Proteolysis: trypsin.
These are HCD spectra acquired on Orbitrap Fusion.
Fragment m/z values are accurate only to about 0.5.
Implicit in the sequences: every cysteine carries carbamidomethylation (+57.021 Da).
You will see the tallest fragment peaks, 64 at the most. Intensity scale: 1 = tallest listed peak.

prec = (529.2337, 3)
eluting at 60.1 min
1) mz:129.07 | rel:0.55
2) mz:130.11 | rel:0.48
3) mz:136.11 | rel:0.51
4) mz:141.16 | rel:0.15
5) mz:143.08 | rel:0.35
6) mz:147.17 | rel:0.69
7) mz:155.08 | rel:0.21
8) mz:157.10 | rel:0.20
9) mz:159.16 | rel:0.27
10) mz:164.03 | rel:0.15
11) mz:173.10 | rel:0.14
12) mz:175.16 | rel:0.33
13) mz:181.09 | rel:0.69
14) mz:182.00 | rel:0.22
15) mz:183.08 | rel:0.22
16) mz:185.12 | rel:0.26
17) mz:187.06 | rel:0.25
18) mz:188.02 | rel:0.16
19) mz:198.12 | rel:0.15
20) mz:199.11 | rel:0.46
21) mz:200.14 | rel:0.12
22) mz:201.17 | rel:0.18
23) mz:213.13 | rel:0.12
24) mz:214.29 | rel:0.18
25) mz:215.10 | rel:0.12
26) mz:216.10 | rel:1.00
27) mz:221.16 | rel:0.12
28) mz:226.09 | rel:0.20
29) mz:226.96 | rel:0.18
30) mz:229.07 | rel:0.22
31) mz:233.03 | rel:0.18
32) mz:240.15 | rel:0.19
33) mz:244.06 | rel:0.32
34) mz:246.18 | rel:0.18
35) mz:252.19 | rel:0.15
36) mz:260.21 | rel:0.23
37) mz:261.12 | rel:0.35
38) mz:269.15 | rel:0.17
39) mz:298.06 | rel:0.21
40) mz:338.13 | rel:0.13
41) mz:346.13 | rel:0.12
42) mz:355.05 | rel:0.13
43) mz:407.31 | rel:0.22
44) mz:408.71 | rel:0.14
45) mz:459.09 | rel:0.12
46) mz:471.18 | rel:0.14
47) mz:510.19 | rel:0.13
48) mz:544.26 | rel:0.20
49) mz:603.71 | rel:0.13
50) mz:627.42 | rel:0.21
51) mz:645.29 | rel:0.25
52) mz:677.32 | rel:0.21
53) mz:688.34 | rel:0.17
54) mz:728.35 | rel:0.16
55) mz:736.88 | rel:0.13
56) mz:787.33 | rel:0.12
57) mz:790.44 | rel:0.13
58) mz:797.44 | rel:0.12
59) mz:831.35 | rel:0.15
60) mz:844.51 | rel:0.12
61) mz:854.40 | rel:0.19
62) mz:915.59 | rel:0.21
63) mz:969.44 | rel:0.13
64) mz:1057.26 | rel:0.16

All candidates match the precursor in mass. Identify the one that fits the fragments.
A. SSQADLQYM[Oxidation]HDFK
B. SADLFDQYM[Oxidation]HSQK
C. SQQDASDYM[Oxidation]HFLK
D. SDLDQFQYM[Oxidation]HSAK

C.

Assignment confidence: almost certain, 99%
Peak annotations:
* 216.10 = b2
* 147.17 = y1
* 129.07 = y1-H2O
* 136.11 = immonium Y
* 199.11 = b2-NH3
* 260.21 = y2
* 407.31 = y3
* 544.26 = y4
* 854.40 = y6
* 198.12 = b2-H2O
* 969.44 = y7
* 459.09 = b4